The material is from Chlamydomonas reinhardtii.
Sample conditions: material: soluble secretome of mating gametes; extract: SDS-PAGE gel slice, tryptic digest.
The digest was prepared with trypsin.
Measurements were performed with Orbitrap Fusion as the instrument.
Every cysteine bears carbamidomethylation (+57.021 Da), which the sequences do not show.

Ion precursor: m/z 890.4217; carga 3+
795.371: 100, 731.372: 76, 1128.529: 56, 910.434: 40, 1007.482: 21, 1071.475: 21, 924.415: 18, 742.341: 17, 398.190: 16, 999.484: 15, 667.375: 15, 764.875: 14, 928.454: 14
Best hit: AYHEQLSVAEITNAAFEPASM[Oxidation]M[Oxidation]VK
Reliability: 90%
Close rivals: n/a
Modifications: oxidation on M21 and oxidation on M22
Elemental formula: C116H181N29O39S2
Calculated mass: 2668.2513 Da
Precursor error: -3.0 ppm
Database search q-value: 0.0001
Precursor neutral mass: 2668.243 Da
Order not fixed by the main ion series: A1-L6, S7-V8, I11-A15, P18-K24
Peaks accounted for: 398.190: y7^2; 731.372: y7-CH4SO; 742.341: b6; 795.371: y7; 910.434: b8-H2O; 924.415: y8; 928.454: b8; 999.484: b9; 1007.482: y9-CH4SO; 1071.475: y9; 1128.529: b10